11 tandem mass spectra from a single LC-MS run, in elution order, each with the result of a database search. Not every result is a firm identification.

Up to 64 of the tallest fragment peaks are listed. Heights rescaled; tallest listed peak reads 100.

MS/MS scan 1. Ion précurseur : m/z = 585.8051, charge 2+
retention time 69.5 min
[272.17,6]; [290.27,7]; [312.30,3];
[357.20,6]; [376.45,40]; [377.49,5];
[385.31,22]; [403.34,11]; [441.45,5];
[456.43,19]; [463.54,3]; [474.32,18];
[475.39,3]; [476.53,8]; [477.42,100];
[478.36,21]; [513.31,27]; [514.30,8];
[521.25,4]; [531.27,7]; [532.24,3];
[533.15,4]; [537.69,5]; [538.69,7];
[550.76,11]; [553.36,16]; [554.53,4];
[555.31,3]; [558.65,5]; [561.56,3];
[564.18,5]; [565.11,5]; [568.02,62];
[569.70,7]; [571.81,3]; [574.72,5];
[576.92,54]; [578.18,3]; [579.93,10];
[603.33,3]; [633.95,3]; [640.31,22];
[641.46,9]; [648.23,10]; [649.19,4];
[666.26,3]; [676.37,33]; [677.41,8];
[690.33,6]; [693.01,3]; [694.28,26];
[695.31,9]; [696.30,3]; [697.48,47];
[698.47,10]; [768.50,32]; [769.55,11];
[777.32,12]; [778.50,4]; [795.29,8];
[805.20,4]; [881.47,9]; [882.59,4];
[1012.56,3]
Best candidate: EC[Carbamidomethyl]IAGYTK[TMT6plex]
Confidence: 99%
Molecular formula: C48[13C]4H84N11[15N]O16S; Precursor neutral mass: 1169.596 Da
Fragment annotation: 272.17: b2-H2O, 290.27: b2, 376.45: y1, 377.49: y1 isotope, 385.31: b3-H2O, 403.34: b3, 456.43: b4-H2O, 474.32: b4, 475.39: b4 isotope, 477.42: y2, 478.36: y2 isotope, 513.31: b5-H2O, 514.30: b5-H2O isotope, 531.27: b5, 532.24: b5 isotope, 576.92: p-H2O(2+), 640.31: y3, 641.46: y3 isotope, 676.37: b6-H2O, 677.41: b6-H2O isotope, 694.28: b6, 695.31: b6 isotope, 697.48: y4, 698.47: y4 isotope, 768.50: y5, 769.55: y5 isotope, 777.32: b7-H2O, 778.50: b7-H2O isotope, 795.29: b7, 881.47: y6, 882.59: y6 isotope

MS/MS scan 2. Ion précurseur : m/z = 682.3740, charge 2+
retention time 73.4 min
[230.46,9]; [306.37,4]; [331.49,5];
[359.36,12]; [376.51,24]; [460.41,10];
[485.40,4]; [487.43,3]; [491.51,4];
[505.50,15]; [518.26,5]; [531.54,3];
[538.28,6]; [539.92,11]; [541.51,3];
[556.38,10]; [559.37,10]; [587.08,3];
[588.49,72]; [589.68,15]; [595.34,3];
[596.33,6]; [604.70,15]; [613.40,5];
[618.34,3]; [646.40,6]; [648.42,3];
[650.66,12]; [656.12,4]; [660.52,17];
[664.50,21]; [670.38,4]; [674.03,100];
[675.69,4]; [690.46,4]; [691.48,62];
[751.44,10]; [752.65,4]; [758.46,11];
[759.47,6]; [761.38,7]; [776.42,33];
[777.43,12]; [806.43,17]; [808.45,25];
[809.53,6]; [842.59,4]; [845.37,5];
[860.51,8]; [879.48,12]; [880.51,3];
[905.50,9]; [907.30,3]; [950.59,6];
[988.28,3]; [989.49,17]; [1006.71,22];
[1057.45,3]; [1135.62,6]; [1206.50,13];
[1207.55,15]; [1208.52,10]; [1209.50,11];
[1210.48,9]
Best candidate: TAIQAAGYPDK[TMT6plex]
Confidence: 99%
Molecular formula: C58[13C]4H99N14[15N]O19; Precursor neutral mass: 1362.733 Da
Fragment annotation: 359.36: y1-NH3, 485.40: b5, 538.28: b6-H2O, 539.92: y8(2+), 556.38: b6, 588.49: y3, 589.68: y3 isotope, 595.34: b7-H2O, 613.40: b7, 751.44: y4, 758.46: b8-H2O, 776.42: b8, 777.43: b8 isotope, 808.45: y5, 809.53: y5 isotope, 879.48: y6, 880.51: y6 isotope, 950.59: y7

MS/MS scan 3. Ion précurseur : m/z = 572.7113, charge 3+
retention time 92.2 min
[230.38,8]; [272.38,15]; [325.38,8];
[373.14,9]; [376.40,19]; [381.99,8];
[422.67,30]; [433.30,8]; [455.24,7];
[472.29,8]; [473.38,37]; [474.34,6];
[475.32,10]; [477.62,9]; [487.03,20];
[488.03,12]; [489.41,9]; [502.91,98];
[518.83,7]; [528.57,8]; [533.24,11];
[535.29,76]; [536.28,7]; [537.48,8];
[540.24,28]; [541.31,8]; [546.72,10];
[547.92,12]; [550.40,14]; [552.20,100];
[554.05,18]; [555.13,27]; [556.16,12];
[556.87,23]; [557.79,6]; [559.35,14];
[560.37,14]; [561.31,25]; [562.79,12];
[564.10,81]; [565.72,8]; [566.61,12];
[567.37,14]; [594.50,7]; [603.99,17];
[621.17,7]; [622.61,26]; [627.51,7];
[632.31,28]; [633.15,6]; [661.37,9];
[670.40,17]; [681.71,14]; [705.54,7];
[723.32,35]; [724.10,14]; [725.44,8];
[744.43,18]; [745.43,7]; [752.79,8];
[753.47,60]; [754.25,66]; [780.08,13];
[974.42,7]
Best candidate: LPPPK[TMT6plex]PLPGTLK[TMT6plex]
Confidence: 95%
Molecular formula: C77[13C]8H144N16[15N]2O18; Precursor neutral mass: 1715.112 Da
Fragment annotation: 376.40: y1, 381.99: b5(2+), 472.29: y2-NH3, 487.03: b7(2+), 489.41: y2, 502.91: y10(3+), 535.29: b8(2+) or y11(3+), 564.10: b9(2+), 744.43: y5, 753.47: y10(2+)

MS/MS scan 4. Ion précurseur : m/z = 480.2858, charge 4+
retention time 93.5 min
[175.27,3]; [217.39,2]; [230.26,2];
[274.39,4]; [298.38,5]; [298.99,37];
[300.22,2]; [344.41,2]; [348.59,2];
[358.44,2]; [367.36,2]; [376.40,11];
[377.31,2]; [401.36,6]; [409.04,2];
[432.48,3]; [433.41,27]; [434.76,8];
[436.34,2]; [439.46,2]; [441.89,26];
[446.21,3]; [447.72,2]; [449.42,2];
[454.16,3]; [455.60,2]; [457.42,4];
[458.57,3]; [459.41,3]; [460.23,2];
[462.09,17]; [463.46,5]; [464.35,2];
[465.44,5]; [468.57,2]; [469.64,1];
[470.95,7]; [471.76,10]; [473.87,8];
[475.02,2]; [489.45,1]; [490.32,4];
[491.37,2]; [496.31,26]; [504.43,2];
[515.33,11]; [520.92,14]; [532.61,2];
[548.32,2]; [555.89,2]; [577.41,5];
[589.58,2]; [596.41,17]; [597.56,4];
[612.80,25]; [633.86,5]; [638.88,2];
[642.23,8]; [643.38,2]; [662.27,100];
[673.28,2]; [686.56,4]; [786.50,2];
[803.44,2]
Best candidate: K[TMT6plex]PEHELFLVYGK[TMT6plex]
Confidence: 35%
Alternative assignments: [TMT6plex]-KPEHELFLVYGK[TMT6plex] (confidence 30%)
Precursor neutral mass: 1917.114 Da
Fragment annotation for the leading candidate: 298.99: y3(2+), 376.40: y1, 377.31: y1 isotope, 433.41: y2, 441.89: b9(3+), 496.31: b10(3+), 515.33: b11(3+) or y11-H2O(3+), 555.89: b7(2+), 596.41: y3, 597.56: y3 isotope, 612.80: b8(2+), 662.27: b9(2+)

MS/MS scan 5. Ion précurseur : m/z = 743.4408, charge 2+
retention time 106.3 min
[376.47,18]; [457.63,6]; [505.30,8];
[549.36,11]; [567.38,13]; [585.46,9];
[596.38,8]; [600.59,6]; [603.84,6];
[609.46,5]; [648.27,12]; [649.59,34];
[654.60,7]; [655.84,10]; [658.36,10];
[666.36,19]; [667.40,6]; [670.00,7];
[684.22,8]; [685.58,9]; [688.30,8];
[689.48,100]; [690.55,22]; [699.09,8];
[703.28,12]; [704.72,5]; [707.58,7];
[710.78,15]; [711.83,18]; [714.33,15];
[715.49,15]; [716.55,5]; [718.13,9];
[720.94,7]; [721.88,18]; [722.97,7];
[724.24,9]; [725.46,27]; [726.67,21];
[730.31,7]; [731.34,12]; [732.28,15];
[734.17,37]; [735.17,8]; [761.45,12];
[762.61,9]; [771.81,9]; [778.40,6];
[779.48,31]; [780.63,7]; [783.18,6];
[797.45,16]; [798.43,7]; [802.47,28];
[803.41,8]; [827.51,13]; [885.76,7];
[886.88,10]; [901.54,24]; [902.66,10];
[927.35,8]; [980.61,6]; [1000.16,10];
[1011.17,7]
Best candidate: STPVTVVLPDTK[TMT6plex]
Confidence: 99%
Molecular formula: C64[13C]4H117N14[15N]O21; Precursor neutral mass: 1484.867 Da
Fragment annotation: 567.38: b6-H2O, 585.46: b6, 649.59: y10(2+), 666.36: b7-H2O, 667.40: b7-H2O isotope, 689.48: y4, 690.55: y4 isotope, 734.17: p-H2O(2+), 779.48: b8-H2O, 780.63: b8-H2O isotope, 797.45: b8, 798.43: b8 isotope, 802.47: y5, 803.41: y5 isotope, 901.54: y6, 902.66: y6 isotope

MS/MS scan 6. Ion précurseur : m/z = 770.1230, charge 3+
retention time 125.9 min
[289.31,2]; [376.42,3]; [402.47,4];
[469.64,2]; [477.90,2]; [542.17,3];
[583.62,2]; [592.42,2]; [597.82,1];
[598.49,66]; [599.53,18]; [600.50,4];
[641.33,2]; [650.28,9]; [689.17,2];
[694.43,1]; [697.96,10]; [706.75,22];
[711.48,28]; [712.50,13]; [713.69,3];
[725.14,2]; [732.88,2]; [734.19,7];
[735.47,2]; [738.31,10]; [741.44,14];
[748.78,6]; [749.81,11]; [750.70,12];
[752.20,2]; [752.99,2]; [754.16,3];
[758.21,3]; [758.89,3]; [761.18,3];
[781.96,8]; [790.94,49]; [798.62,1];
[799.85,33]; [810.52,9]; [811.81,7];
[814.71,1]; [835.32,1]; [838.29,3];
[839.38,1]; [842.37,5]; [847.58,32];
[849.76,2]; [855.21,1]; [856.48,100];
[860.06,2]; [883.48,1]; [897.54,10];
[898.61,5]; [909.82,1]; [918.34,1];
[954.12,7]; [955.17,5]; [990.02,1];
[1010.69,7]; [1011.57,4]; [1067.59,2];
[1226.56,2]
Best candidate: K[TMT6plex]LQNQLQTDLSVIPVINR
Confidence: 95%
Alternative assignments: [TMT6plex]-KLQNQLQTDLSVIPVINR (confidence 5%)
Molecular formula: C99[13C]4H179N28[15N]O30; Precursor neutral mass: 2307.347 Da
Fragment annotation for the leading candidate: 592.42: b8(2+), 598.49: y5, 650.28: b9(2+), 706.75: b10(2+), 711.48: y6, 712.50: y6 isotope, 749.81: b11(2+), 790.94: b12-H2O(2+) or b12-NH3(2+), 799.85: b12(2+), 810.52: y7, 856.48: b13(2+), 897.54: y8, 898.61: y8 isotope, 954.12: b15(2+), 1010.69: y9, 1011.57: y9 isotope

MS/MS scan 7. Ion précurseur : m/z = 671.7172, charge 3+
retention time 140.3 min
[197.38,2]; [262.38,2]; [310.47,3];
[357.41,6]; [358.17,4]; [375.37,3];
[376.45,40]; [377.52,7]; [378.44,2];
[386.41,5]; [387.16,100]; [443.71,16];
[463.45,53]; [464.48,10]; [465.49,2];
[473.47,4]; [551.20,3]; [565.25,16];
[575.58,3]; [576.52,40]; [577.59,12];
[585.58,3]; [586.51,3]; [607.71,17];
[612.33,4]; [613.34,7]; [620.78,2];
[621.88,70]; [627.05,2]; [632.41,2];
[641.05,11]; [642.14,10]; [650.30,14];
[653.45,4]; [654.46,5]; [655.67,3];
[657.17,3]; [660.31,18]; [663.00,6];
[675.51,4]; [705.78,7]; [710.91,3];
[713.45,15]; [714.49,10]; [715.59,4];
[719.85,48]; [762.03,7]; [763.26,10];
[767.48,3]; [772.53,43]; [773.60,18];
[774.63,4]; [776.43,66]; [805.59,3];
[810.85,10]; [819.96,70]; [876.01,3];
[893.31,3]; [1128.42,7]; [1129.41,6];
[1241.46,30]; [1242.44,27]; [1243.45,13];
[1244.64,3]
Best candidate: AEYLHTWGGLLPVISK[TMT6plex]
Confidence: 80%
Precursor neutral mass: 2012.130 Da
Fragment annotation: 376.45: y1, 377.52: y1 isotope, 387.16: y5(2+), 443.71: y6(2+), 463.45: y2, 464.48: y2 isotope, 565.25: b10(2+), 576.52: y3, 577.59: y3 isotope, 641.05: y10-H2O(2+), 650.30: y10(2+), 675.51: y4, 719.85: b13(2+), 772.53: y5, 773.60: y5 isotope, 810.85: b15-H2O(2+)

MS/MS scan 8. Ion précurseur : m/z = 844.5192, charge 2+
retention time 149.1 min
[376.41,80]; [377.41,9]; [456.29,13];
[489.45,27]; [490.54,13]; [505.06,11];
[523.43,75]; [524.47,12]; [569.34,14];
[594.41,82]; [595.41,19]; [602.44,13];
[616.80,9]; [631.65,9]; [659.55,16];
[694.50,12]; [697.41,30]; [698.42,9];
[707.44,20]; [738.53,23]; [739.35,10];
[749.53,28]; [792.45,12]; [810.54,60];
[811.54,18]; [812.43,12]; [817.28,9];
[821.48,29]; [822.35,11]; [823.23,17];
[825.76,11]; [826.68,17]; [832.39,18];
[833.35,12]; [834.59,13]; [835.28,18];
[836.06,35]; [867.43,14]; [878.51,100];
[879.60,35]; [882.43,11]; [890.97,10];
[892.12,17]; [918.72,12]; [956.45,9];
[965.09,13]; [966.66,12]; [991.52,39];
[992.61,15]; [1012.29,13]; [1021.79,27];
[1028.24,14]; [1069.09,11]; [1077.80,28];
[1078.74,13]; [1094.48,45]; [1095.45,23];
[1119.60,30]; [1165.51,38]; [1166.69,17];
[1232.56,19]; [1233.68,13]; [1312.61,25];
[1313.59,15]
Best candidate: VISGVLQLGNIAFK[TMT6plex]
Confidence: 99%
Molecular formula: C76[13C]4H135N18[15N]O20; Precursor neutral mass: 1687.024 Da
Fragment annotation: 376.41: y1, 377.41: y1 isotope, 456.29: b5, 523.43: y2, 524.47: y2 isotope, 569.34: b6, 594.41: y3, 595.41: y3 isotope, 697.41: b7, 698.42: b7 isotope, 707.44: y4, 738.53: y12(2+), 792.45: b8-H2O, 810.54: b8, 811.54: b8 isotope, 821.48: y5, 822.35: y5 isotope, 867.43: b9, 878.51: y6, 879.60: y6 isotope, 991.52: y7, 992.61: y7 isotope, 1094.48: b11, 1095.45: b11 isotope, 1119.60: y8, 1165.51: b12, 1166.69: b12 isotope, 1232.56: y9, 1233.68: y9 isotope, 1312.61: b13, 1313.59: b13 isotope

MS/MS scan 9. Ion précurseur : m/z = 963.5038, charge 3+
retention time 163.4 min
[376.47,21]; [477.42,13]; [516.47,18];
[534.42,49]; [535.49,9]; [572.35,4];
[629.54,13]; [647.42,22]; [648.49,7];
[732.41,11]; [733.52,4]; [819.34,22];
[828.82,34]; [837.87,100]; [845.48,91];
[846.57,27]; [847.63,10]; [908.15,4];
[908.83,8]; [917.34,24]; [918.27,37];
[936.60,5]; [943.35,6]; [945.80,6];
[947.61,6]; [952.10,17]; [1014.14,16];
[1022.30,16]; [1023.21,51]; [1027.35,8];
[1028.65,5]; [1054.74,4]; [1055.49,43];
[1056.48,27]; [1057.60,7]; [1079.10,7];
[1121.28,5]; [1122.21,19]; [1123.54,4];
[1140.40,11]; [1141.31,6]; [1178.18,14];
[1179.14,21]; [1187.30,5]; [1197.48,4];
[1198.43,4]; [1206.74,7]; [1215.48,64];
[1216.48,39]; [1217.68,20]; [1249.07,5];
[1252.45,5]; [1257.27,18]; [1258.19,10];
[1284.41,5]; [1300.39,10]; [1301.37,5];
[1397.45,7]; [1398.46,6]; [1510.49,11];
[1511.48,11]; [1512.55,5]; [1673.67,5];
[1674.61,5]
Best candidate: [TMT6plex]-NN[Deamidated]LC[Carbamidomethyl]LPIC[Carbamidomethyl]PPNIESM[Oxidation]EILGTK[TMT6plex]
Confidence: 55%
Alternative assignments: [TMT6plex]-N[Deamidated]NLC[Carbamidomethyl]LPIC[Carbamidomethyl]PPNIESM[Oxidation]EILGTK[TMT6plex] (confidence 40%)
Precursor neutral mass: 2887.490 Da
Fragment annotation for the leading candidate: 376.47: y1, 477.42: y2, 516.47: y3-H2O, 534.42: y3, 535.49: y3 isotope, 572.35: b3, 629.54: y4-H2O, 647.42: y4, 648.49: y4 isotope, 732.41: b4, 733.52: b4 isotope, 819.34: b12(2+), 837.87: y13(2+), 845.48: b5, 846.57: b5 isotope, 917.34: y14(2+), 1022.30: y16(2+), 1055.49: b7, 1056.48: b7 isotope, 1079.10: y17(2+), 1123.54: y8, 1178.18: b18(2+), 1215.48: b8 or y19(2+), 1257.27: b20(2+)

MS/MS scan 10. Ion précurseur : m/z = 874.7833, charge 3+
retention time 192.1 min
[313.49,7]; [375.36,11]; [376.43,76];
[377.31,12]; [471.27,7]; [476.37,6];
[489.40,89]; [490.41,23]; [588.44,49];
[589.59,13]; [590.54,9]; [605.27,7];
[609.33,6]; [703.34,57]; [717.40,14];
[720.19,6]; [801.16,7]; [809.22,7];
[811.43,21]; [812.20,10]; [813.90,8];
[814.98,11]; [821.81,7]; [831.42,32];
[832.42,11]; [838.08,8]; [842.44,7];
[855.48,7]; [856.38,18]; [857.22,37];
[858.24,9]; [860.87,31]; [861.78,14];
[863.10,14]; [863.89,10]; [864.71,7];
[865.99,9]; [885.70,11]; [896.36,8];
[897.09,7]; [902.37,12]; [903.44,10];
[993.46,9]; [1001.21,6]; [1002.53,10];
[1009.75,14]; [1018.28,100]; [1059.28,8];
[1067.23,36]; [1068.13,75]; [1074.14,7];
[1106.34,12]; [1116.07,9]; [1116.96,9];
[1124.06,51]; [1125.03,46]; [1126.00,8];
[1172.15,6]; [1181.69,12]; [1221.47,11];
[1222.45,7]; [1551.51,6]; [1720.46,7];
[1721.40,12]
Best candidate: NFLTEDSADLDSIEAVANEVLK[TMT6plex]
Confidence: 99%
Molecular formula: C111[13C]4H185N26[15N]O42; Precursor neutral mass: 2621.328 Da
Fragment annotation: 375.36: b3, 376.43: y1, 377.31: y1 isotope, 471.27: y2-H2O, 476.37: b4, 489.40: y2, 490.41: y2 isotope, 588.44: y3, 589.59: y3 isotope, 605.27: b5, 717.40: y4, 720.19: b6, 811.43: b15(2+), 831.42: y5, 832.42: y5 isotope, 860.87: b16(2+), 896.36: b17(2+), 902.37: y6, 993.46: b9, 1009.75: y17(2+), 1018.28: b19(2+), 1067.23: b20(2+), 1074.14: y18(2+), 1106.34: b10, 1124.06: b21(2+), 1172.15: y20-H2O(2+), 1221.47: b11, 1222.45: b11 isotope

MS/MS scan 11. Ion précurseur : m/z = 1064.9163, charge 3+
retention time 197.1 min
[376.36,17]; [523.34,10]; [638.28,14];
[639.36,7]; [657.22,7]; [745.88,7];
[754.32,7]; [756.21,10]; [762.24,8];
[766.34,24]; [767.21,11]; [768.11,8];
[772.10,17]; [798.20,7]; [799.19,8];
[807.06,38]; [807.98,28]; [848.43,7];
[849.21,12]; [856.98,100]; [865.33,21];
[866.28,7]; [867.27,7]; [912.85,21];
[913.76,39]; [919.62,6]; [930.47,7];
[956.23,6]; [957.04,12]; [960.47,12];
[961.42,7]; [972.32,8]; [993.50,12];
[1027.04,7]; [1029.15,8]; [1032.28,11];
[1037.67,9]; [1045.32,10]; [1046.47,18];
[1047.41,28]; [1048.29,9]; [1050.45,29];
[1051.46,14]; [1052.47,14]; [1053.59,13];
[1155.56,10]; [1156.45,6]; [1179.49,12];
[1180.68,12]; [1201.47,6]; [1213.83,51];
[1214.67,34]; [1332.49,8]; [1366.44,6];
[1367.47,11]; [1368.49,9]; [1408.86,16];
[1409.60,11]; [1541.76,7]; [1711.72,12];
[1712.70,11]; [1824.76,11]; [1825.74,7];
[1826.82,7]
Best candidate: [TMT6plex]-VSMPTENIVLEVAVLSTEGQVQDFK[TMT6plex] with an M+1 precursor
Confidence: 98%
Molecular formula: C136[13C]8H237N31[15N]2O45S; Precursor neutral mass: 3191.727 Da (M+1 peak)
Fragment annotation: 376.36: y1, 523.34: y2, 638.28: y3, 639.36: y3 isotope, 762.24: b12-H2O(2+), 766.34: y4, 767.21: y4 isotope, 807.06: b13(2+), 848.43: y5-NH3, 856.98: b14(2+), 865.33: y5, 866.28: y5 isotope, 912.85: b15(2+), 960.47: a7, 993.50: y6, 1046.47: y17(2+), 1050.45: y7, 1051.46: y7 isotope, 1155.56: b20-H2O(2+) or b20-NH3(2+), 1179.49: y8, 1213.83: b21(2+), 1367.47: y10, 1368.49: y10 isotope, 1408.86: b24(2+), 1541.76: b12, 1711.72: b14, 1712.70: b14 isotope

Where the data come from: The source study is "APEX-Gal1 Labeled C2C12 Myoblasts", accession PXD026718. The sample was sourced from Mus musculus. Recorded for this sample: strain: C2C12; material: myoblast cells; treatment: APEX-galectin-1 proximity labeling; extract: streptavidin enrichment of biotinylated proteins. Peptides were produced with trypsin as the protease. Setup: Orbitrap Fusion, CID. Fragment tolerance: 0.5 m/z.